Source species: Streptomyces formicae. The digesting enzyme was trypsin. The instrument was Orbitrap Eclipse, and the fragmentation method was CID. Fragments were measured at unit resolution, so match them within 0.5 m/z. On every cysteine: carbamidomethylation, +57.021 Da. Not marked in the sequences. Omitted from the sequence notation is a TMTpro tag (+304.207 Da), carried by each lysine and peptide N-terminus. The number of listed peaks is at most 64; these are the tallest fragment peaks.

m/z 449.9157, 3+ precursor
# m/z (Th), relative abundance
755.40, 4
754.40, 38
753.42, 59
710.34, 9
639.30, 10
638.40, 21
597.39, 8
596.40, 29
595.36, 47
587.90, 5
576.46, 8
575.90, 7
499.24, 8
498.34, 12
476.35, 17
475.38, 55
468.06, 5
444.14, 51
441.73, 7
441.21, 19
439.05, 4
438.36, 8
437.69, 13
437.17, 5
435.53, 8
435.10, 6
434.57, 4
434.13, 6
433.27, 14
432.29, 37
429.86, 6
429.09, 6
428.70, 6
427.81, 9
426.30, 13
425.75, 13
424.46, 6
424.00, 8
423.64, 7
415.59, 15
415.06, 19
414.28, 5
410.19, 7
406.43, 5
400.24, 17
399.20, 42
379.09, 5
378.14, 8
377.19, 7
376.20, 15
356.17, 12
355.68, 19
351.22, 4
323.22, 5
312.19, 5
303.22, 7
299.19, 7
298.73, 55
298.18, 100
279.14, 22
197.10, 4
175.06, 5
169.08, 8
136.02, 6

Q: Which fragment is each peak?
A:
175.06,y1 +R
312.19,y2 +H
399.20,y3 +S
498.34,y4 +V
595.36,y5 +P
298.18,y5(2+)
710.34,y6 +D
355.68,y6(2+)
437.69,y7(2+) +Y
376.20,b1 +A
638.40,b3 +VY
753.42,b4 +D
425.75,b5(2+) +P
475.38,b2 or b6(2+)
444.14,parent-H2O(3+)
136.02,imm Y
639.30,b3 isotope

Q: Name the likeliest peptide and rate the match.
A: AVYDPVSHR
Probability correct: 0.99
Competing matches: none

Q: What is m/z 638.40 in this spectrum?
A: Peak at m/z 638.40, assigned b3: the first 3 residues (AVY), charge 1+.

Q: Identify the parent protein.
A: SpoIIE family protein phosphatase (J4032_05605, A0ABY3WES5), residues 391 to 399; number of other genes with the same peptide: 2.

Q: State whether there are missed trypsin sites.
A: The peptide contains none.